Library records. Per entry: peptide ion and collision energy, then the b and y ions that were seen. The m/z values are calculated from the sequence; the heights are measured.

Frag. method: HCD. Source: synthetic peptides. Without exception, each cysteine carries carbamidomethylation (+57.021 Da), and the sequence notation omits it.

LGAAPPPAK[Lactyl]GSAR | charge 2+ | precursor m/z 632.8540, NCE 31
171.113 189 (b2)
175.119 245 (y1)
242.150 495 (b3)
313.187 166 (b4)
331.185 16 (y6^2+)
333.188 11 (y3)
379.711 145 (y7^2+)
390.210 47 (y4)
410.240 32 (b5)
428.238 480 (y8^2+)
476.764 1000 (y9^2+)
507.293 11 (b6)
512.283 17 (y10^2+)
590.326 43 (y5)
661.363 8 (y6)
758.416 184 (y7)
855.468 383 (y8)
875.499 2 (b9)
952.521 732 (y9)
1023.558 11 (y10)
1094.595 10 (y11)
1151.617 13 (y12)

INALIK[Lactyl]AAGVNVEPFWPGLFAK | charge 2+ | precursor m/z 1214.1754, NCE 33
147.113 35 (y1)
218.150 66 (y2)
228.134 196 (b2)
299.171 673 (b3)
365.218 156 (y3)
412.255 320 (b4)
478.302 34 (y4)
525.340 40 (b5)
535.324 58 (y5)
632.377 1000 (y6)
725.456 37 (b6)
796.493 64 (b7)
818.456 198 (y7)
1062.577 524 (y9)
1191.620 117 (y10)
1290.688 54 (y11)
1404.731 128 (y12)
1560.821 102 (y14)
1631.858 99 (y15)
1702.895 72 (y16)

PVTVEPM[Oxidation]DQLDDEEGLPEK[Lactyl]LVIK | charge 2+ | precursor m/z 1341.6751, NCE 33
147.113 264 (y1)
197.128 254 (b2)
260.197 151 (y2)
298.176 632 (b3)
359.265 116 (y3)
397.245 181 (b4)
472.349 139 (y4)
526.287 350 (b5)
672.465 187 (y5)
898.561 1000 (y7)
1011.645 101 (y8)
1068.666 180 (y9)
1079.035 142 (y18^2+)
1197.709 104 (y10)
1441.778 143 (y12)
1556.805 133 (y13)